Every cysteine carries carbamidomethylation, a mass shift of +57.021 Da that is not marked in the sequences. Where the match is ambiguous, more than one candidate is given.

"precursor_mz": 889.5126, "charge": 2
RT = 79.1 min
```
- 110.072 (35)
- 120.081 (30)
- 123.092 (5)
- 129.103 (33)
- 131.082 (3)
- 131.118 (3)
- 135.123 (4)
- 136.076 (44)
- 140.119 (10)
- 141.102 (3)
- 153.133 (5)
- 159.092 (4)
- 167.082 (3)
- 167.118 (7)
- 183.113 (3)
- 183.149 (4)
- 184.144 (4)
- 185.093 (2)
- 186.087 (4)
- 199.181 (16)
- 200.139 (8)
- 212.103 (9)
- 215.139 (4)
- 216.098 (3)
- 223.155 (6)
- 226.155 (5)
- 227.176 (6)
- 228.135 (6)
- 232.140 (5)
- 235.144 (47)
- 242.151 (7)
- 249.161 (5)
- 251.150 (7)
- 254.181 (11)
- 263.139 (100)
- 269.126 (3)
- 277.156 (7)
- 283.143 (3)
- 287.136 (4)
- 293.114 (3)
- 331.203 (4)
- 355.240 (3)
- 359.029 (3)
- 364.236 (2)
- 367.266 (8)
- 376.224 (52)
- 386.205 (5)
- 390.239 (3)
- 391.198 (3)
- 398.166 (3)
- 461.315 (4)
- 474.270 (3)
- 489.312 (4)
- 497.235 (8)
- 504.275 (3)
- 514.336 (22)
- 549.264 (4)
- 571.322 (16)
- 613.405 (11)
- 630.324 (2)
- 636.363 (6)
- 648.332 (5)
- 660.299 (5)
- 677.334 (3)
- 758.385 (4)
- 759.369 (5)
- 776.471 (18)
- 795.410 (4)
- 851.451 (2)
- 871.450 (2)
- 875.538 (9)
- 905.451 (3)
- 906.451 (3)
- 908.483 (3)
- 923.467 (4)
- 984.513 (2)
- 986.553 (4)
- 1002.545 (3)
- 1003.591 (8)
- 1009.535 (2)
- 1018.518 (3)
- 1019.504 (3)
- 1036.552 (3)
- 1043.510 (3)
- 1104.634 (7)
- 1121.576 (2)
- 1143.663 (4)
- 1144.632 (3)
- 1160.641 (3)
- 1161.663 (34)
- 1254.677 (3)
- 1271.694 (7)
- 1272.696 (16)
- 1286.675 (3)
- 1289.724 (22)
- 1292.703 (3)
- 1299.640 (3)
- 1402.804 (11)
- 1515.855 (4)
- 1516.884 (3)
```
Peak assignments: y(1) +K(+6) = 153.13, y(2) +T = 254.18, y(3) +L = 367.27, y(4) +F = 514.34, y(5) +V = 613.41, y(6) +Y = 776.47, y(7) +V = 875.54, y(8) +Q = 1003.59, y(9) +T = 1104.63, y(10) +G = 1161.66, y(11) +Q = 1289.72, y(12) +I = 1402.80, b(2) +VY = 263.14, b(3) +L = 376.22, b(4) +I = 489.31, y(1)-18 = 135.12, y(8)-17 = 986.55, y(10)-18 = 1143.66, y(10)-17 = 1144.63, y(11)-18 = 1271.69, y(11)-17 = 1272.70, y(11)-18(2+) = 636.36, a(2) = 235.14, a(4) = 461.32, internal-QG = 186.09, internal-LI-28 = 199.18, internal-QV-28 = 200.14, internal-LT = 215.14, internal-LI = 227.18, internal-QV = 228.14, internal-IQ = 242.15, internal-YL-28 = 249.16, internal-QGT-18 = 269.13, internal-YL = 277.16, internal-QGT = 287.14, internal-GTQV = 386.21, internal-YLI = 390.24, internal-QVY = 391.20, immonium F = 120.08, immonium Y = 136.08
Proposed sequence: VYLIQGTQVYVFLTK(+6) (confidence 99%)
Calculated monoisotopic mass: 1777.0121 Da | Protein match: Hemopexin (Hpx, Q91X72) | Position in protein: 316-330

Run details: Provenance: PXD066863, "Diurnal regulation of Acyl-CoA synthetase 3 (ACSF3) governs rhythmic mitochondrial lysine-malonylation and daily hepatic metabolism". Sample origin: Mus musculus. Digestion: trypsin. Acquired on Orbitrap Exploris 480 with HCD.